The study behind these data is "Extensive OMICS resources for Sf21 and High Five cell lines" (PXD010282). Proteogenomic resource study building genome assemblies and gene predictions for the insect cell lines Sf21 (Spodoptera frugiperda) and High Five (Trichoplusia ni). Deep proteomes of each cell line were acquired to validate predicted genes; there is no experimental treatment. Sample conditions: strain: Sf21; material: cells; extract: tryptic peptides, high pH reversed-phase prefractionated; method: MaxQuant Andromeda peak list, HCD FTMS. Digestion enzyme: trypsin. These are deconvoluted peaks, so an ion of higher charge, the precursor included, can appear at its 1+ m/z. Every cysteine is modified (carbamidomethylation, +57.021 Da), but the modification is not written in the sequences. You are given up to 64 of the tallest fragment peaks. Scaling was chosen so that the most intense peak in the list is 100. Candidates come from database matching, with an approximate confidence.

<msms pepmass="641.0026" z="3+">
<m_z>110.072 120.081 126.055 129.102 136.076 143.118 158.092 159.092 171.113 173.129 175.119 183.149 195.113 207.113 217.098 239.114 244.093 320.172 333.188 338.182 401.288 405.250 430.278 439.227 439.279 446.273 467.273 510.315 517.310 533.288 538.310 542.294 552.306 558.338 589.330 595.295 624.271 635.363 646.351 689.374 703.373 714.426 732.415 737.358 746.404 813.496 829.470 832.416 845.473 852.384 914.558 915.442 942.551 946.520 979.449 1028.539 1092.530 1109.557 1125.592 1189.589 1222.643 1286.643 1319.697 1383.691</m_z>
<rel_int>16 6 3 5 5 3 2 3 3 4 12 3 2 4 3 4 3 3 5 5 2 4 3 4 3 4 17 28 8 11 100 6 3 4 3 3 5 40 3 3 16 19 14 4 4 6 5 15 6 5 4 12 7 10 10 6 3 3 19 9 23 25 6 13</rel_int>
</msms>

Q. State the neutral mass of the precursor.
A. 1919.986 Da, from (m/z − 1.00728) × 3.

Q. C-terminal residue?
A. The residue is arginine (R).

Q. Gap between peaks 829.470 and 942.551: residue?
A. Gap 113.081: leucine or isoleucine (L/I), residue mass 113.084.

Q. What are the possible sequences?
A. RAPAAAPPPLM[Oxidation]EGEALASR
Probability correct: 0.99

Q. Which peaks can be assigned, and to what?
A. 538.310 = b6 | 635.363 = b7 | 510.315 = a6 | 1286.643 = y12 | 1222.643 = y12-CH4SO | 1125.592 = y11-CH4SO | 467.273 = b5 | 703.373 = y7 | 832.416 = y8 | 732.415 = b8 | 1383.691 = y13 | 175.119 = y1 | 979.449 = y9 | 1189.589 = y11 | 517.310 = y5 | 942.551 = b10 | 1319.697 = y13-CH4SO | 1028.539 = y10-CH4SO | 333.188 = y3 | 829.470 = b9 | 405.250 = int(PPPL) | 446.273 = y4 | 914.558 = a10 | 646.351 = y6 | 439.279 = a5 | 595.295 = y11^2 | 1092.530 = y10 | 195.113 = int(PP) | 158.092 = y1-NH3